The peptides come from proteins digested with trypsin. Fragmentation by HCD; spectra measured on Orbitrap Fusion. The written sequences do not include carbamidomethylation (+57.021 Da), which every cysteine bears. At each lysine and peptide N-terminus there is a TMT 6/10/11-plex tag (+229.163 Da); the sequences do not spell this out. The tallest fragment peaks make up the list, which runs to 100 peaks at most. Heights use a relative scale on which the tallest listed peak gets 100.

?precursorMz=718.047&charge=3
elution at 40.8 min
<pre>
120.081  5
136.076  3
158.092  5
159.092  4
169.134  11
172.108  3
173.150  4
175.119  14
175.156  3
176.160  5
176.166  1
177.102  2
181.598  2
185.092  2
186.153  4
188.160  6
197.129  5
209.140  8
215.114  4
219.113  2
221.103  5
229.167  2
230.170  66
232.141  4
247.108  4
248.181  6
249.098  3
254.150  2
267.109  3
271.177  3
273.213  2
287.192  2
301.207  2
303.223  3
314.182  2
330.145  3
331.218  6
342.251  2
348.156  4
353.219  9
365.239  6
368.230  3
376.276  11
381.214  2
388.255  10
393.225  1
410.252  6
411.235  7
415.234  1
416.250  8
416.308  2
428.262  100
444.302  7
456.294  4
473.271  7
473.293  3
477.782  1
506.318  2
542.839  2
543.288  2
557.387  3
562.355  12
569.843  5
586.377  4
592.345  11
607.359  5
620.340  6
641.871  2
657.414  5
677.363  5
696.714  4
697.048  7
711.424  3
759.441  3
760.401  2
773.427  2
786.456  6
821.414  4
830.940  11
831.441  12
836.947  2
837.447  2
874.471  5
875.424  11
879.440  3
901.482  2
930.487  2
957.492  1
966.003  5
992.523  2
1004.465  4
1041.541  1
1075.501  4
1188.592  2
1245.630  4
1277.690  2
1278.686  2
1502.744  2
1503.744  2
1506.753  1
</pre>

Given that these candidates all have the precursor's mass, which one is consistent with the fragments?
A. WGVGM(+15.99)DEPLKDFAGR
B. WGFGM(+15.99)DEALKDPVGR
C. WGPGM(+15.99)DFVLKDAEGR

WGFGM(+15.99)DEALKDPVGR, listed as B.

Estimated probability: 0.99
Peak annotations: 175.119 = y1+ | 232.141 = y2+ | 428.262 = y4+ | 543.288 = y5+ | 542.839 = y8++ | 607.359 = y9++ | 416.250 = b1+ | 473.271 = b2+ | 620.340 = b3+ | 677.363 = b4+ | 158.092 = y1-NH3+ | 215.114 = y2-NH3+ | 314.182 = y3-NH3+ | 410.252 = y4-H2O+ | 411.235 = y4-NH3+ | 760.401 = b5-CH4SO+ | 875.424 = b6-CH4SO+ | 1004.465 = b7-CH4SO+ | 1075.501 = b8-CH4SO+ | 1188.592 = b9-CH4SO+ | 388.255 = a1+ | 592.345 = a3+ | 696.714 = prec-CH4SO+++ | 254.150 = internal PVG | 586.377 = internal LKD | 657.414 = internal ALKD | 120.081 = F immonium | 159.092 = W immonium | 230.170 = tag ion | 697.048 = prec-CH4SO+++ isotope
Likely also present: TILSDDWK, charge 2, m/z 718.41; its peaks: 376.276 = y1+ | 444.302 = b2+ | 557.387 = b3+ | 562.355 = y2+ | 759.441 = b5+ | 874.471 = b6+ | 879.440 = y5+ | 992.523 = y6+